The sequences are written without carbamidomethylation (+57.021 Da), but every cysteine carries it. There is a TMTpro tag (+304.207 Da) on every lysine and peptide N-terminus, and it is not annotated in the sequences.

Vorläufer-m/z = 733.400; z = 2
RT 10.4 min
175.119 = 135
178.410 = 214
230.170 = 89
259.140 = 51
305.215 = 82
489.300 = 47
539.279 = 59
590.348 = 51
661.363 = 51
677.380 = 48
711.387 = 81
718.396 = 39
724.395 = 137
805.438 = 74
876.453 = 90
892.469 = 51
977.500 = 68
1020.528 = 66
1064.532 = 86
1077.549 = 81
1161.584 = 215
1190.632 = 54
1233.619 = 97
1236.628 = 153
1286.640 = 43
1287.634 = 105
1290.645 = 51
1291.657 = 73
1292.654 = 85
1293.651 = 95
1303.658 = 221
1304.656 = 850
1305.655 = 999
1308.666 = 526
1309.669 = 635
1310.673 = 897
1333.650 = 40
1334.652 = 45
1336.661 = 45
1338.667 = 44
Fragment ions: 175.12 is y1 +R, 661.36 is y6, 876.45 is y8 +SQ, 977.50 is y9 +T, 1064.53 is y10 +S, 489.30 is b2 +PS, 590.35 is b3 +T, 677.38 is b4 +S, 805.44 is b5 +Q, 892.47 is b6 +S, 1020.53 is b7 +Q, 1077.55 is b8 +G, 1190.63 is b9 +L, 259.14 is y2-NH3, 724.40 is p-H2O++, 305.22 is intact tag
Sequence: PSTSQSQGLTR (99%)
Mods: only the fixed ones | Chemical formula: C54[13C]7H105N17[15N]2O22 | Explained intensity: 17% | Cleavages seen: 10 of 10 | Organism: Homo sapiens | Neutral mass: 1464.785 Da | Residues the ladder does not order: none

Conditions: Organism of origin: Homo sapiens. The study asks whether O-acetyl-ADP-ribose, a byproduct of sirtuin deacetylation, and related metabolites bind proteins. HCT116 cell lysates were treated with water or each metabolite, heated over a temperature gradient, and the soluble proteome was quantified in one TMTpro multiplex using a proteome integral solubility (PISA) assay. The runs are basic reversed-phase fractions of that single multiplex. Sample conditions: strain: HCT116; material: cell lysate; extract: soluble fraction after 48-58 °C heat gradient; multiplexed treatments: water control, O-acetyl-ADP-ribose, ADP-ribose, nicotinamide, NAD, AMP (1 mM each). Digestion of the proteins employed trypsin. These are HCD spectra acquired on Orbitrap Fusion Lumos.